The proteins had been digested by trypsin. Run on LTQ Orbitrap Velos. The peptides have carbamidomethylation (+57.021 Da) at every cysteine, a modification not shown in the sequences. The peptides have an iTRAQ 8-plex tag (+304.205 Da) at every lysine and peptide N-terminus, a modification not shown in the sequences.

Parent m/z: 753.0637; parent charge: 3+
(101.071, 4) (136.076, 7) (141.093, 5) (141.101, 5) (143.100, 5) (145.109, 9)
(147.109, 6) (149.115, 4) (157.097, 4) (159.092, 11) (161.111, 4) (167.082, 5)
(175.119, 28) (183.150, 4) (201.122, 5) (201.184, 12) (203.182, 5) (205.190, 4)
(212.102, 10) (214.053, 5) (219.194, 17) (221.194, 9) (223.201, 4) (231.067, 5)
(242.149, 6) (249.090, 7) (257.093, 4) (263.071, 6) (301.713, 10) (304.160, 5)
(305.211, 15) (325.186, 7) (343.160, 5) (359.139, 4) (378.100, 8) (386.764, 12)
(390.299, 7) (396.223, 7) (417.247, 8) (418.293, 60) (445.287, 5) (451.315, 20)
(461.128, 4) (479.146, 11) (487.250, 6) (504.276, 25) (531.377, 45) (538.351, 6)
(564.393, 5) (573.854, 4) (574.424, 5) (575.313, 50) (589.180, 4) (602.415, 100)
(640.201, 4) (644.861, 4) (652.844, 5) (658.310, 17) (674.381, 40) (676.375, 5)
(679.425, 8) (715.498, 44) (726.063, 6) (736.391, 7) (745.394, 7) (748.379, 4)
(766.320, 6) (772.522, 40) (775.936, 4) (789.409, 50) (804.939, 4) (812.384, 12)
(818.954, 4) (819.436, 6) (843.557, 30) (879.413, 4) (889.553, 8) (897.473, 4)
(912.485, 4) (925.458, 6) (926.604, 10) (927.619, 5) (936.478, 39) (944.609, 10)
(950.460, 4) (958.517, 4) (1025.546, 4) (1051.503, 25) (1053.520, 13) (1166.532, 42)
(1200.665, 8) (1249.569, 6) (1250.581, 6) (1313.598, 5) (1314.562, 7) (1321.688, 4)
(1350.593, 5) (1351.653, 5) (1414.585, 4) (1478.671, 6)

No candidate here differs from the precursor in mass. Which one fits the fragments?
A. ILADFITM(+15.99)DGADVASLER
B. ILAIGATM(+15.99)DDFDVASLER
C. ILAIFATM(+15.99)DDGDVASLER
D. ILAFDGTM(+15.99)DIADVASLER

Answer: B, ILAIGATM(+15.99)DDFDVASLER.

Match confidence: confident, 99%
Marked peaks: 602.415 = b3, 418.293 = b1, 575.313 = y5, 789.409 = y7, 531.377 = b2, 715.498 = b4, 1166.532 = y10, 674.381 = y6, 772.522 = b5, 936.478 = y8, 843.557 = b6, 175.119 = y1, 504.276 = y4, 1051.503 = y9, 305.211 = cleaved tag, 479.146 = TM(+15.99)DD internal, 926.604 = b7-H2O, 944.609 = b7, 417.247 = y3, 249.090 = TM(+15.99) internal, 390.299 = a1, 487.250 = y4-NH3, 263.071 = M(+15.99)D internal, 1250.581 = y11-CH4SO isotope, 242.149 = AIG internal, 1478.671 = y14-CH4SO, 1249.569 = y11-CH4SO, 304.160 = y2, 574.424 = a3, 201.122 = SL internal, 1321.688 = b10